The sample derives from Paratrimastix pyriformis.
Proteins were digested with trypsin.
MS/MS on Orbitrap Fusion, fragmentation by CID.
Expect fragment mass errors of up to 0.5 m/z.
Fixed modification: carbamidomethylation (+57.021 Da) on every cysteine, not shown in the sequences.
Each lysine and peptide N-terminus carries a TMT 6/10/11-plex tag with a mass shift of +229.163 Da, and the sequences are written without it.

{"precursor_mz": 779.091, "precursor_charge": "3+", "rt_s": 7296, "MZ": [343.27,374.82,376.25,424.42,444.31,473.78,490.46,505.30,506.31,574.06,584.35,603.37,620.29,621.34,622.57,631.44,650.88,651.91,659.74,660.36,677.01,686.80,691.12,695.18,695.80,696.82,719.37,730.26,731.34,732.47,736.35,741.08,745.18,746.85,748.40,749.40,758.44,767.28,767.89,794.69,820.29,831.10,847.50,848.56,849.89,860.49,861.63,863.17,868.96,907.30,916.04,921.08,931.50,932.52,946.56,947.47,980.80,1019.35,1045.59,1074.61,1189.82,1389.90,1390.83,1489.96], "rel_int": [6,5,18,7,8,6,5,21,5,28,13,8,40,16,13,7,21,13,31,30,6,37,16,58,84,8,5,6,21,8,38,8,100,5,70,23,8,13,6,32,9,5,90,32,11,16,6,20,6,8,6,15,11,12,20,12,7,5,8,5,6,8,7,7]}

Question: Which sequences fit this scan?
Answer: {"GIALFEANTDGAVVQDEK": "99%"}

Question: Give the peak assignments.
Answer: 376.25: y_1 | 505.30: y_2 | 620.29: y_3 | 748.40: y_4 | 374.82: y_4(2+) | 847.50: y_5 | 424.42: y_5(2+) | 946.56: y_6 | 473.78: y_6(2+) | 1074.61: y_8 | 584.35: b_4 | 860.49: b_6 | 931.50: b_7 | 1045.59: b_8 | 574.06: b_9(2+) | 631.44: b_10(2+) | 659.74: b_11(2+) | 695.80: b_12(2+) | 745.18: b_13(2+) | 794.69: b_14(2+) | 916.04: b_16(2+) | 603.37: y_3-NH3 | 650.88: b_11-H2O(2+) | 731.34: y_4-NH3 or b_5 | 849.89: b_15-H2O(2+) or b_15-NH3(2+) | 506.31: y_2 iso1 | 621.34: y_3 iso1 | 749.40: y_4 iso1 | 848.56: y_5 iso1 | 861.63: b_6 iso1 | 947.47: y_6 iso1